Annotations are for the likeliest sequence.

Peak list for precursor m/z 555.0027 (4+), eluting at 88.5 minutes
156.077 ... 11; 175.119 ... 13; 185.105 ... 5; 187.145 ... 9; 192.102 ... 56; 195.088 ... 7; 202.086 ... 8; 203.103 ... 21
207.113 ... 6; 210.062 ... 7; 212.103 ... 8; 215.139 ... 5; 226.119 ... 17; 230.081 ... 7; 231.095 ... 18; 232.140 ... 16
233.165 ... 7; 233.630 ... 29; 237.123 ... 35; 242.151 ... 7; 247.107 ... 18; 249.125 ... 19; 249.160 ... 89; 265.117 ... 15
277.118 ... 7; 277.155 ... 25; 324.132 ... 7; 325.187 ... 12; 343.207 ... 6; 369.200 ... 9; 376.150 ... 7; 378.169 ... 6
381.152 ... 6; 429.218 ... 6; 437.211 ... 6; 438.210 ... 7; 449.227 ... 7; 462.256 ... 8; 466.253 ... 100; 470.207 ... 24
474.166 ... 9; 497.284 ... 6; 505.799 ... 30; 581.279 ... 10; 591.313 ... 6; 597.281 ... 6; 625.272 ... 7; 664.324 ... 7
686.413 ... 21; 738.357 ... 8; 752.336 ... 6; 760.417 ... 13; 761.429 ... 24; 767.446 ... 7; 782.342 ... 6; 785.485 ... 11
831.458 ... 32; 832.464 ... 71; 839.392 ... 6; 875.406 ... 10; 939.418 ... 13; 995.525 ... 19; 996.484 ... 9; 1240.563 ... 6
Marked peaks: 175.119 [y1] | 185.105 [y3++] | 232.140 [y2] | 233.630 [y4++] | 237.123 [a2] | 247.107 [b2-H2O] | 265.117 [b2] | 324.132 [int GEH] | 369.200 [y3] | 376.150 [b3-H2O] | 378.169 [int TEF] | 381.152 [int GEHG] | 437.211 [int LGEH] | 438.210 [y8-CH4SO++] | 449.227 [y4-NH3] | 466.253 [y4] | 470.207 [y8++] | 474.166 [int PNM[+15.9949]D] | 581.279 [y5] | 782.342 [y14++] | 939.418 [y8] | 1240.563 [y11]
Peptide: YTEFLGEHGPFPNM[+15.9949]DPHGR (confidence 99%)
Molecular formula: C99H137N27O30S | Theoretical neutral mass: 2215.9745 Da | Share of listed intensity explained: 35% | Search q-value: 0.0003 | Protein match: glucuronosyltransferase (ugt-29, H2L0C9) | Location: 468-486 | Organism: Caenorhabditis elegans

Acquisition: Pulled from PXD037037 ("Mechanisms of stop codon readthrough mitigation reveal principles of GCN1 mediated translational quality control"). Species listed for the study: Caenorhabditis elegans and Homo sapiens. Digested with trypsin. Setup: Q Exactive HF, HCD.